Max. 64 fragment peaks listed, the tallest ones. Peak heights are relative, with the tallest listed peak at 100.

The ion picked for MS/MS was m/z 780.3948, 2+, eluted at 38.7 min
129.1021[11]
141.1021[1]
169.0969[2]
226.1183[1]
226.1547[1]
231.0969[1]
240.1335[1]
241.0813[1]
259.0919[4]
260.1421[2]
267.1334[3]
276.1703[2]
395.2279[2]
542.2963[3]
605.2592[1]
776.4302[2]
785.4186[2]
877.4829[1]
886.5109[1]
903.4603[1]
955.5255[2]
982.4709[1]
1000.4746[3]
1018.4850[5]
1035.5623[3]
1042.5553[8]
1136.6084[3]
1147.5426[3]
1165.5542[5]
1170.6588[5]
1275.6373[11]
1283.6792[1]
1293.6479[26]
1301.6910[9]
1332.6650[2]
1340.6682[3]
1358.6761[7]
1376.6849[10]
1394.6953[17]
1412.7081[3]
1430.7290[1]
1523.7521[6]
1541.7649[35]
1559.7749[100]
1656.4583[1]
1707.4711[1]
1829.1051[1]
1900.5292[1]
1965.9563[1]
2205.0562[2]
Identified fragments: a2 = 231.0969, b2-H2O = 241.0813, b2 = 259.0919, y2 = 267.1334, y3 = 395.2279, y4 = 542.2963, b5 = 605.2592, y6 = 785.4186, b8 = 903.4603, y8 = 955.5255, b9-H2O = 1000.4746, b9 = 1018.4850, y9 = 1042.5553, b10-H2O = 1147.5426, b10 = 1165.5542, y10 = 1170.6588, b11-H2O = 1275.6373, y11-H2O = 1283.6792, b11 = 1293.6479, y11 = 1301.6910, b12-H2O = 1376.6849, b12 = 1394.6953, y12 = 1430.7290, prec = 1559.7749
Putative peptide: EEMKSGLKDFKTF
Match probability: 99%
Mods: none
Elemental formula: C70H110N16O22S
Monoisotopic mass: 1558.7701 Da
Error: +3.2 ppm
Bonds covered: 11 of 12
Neutral mass: 1558.775 Da
Order not shown by the fragments: G6-L7

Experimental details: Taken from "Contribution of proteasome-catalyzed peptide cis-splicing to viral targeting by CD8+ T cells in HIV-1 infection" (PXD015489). Taxon: Homo sapiens. Cells lysed, HLA-I complexes immunoprecipitated with W6/32, peptides acid-eluted, RP-HPLC fractionated (odd/even pools without beta2-microglobulin), label-free LC-MS/MS on Orbitrap Fusion Lumos with de novo sequencing. Recorded for this sample: strain: C8166; material: T cell line cells; treatment: uninfected; extract: HLA class I-bound peptides (W6/32 immunoprecipitation). The peptides were measured without protease digestion. Instrument: Orbitrap Fusion Lumos.